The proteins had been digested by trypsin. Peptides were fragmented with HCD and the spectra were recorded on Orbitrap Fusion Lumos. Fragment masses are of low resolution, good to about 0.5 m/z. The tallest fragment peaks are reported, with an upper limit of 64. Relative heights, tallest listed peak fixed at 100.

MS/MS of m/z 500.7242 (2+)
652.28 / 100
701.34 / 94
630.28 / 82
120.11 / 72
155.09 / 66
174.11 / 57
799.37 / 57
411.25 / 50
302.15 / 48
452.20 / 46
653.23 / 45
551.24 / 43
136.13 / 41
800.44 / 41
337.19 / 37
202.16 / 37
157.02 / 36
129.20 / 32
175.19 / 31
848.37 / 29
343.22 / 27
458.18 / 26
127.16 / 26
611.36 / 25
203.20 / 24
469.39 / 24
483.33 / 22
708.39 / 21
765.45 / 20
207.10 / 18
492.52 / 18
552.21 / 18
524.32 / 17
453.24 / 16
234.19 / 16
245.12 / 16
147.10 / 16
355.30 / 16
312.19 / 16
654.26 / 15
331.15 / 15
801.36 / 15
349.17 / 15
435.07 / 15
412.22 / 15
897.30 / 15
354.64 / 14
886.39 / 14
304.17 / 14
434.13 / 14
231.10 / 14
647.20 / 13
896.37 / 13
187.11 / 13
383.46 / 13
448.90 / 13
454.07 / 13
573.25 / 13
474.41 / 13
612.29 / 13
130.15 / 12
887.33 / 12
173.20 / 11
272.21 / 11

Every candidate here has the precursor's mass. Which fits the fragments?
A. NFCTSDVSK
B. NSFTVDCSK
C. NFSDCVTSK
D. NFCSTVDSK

B - NSFTVDCSK.

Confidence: 99%
What each peak is: 120.11 is imm F, 129.20 is y1-H2O, 147.10 is y1, 174.11 is a2, 202.16 is b2, 234.19 is y2, 331.15 is b3-H2O, 337.19 is y3, 349.17 is b3, 434.13 is y4-H2O, 452.20 is y4, 453.24 is y4 13C, 551.24 is y5, 552.21 is y5 13C, 647.20 is b6-NH3, 652.28 is y6, 653.23 is y6 13C, 799.37 is y7, 886.39 is y8